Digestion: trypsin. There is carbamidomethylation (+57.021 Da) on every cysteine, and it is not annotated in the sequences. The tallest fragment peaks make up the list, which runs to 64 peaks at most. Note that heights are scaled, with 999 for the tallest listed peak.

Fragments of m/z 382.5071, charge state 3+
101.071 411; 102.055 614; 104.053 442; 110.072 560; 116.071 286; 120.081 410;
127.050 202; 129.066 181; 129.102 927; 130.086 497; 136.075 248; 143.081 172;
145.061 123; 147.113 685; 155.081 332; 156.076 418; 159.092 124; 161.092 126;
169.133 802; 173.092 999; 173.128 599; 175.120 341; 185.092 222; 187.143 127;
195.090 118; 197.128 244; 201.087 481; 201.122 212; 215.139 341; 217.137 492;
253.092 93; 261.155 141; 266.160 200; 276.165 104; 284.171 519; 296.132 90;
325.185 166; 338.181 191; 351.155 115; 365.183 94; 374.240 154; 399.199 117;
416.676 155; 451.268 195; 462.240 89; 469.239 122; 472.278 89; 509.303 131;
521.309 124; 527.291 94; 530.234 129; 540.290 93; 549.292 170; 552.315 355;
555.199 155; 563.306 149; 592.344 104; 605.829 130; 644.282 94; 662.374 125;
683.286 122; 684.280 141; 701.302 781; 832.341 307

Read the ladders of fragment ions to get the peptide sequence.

The neutral mass calculated from the precursor m/z 382.5071 and charge 3+ is 1144.499 Da.

Starting from water plus a proton (19.018), the y series reads from the C-terminus:
y1 147.113: +128.095 = K
y2 284.171: +137.058 = H
y3 399.199: +115.028 = D
y4 530.234: +131.035 = M
y5 644.282: +114.048 = N
y6 701.302: +57.020 = G
y7 832.341: +131.039 = M
From the final y ion to the full peptide (MH+): 313.17 = a stretch that the mass alone does not identify

Sequence with mass gaps: {313.17}MGNMDHK.

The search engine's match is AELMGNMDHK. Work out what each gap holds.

The gap of 313.17 is AEL, calculated 313.164.
The whole peptide comes to 1144.501 Da, against 1144.499 measured.

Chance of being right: 99%
Ions assigned: 147.11 y(1) | 284.17 y(2) | 399.20 y(3) | 530.23 y(4) | 644.28 y(5) | 701.30 y(6) | 351.16 y(6)(2+) | 832.34 y(7) | 416.68 y(7)(2+) | 201.09 b(2) | 129.10 y(1)-18 | 130.09 y(1)-17 | 266.16 y(2)-18 | 683.29 y(6)-18 | 684.28 y(6)-17 | 173.09 a(2) | 102.06 immonium E | 104.05 immonium M | 110.07 immonium H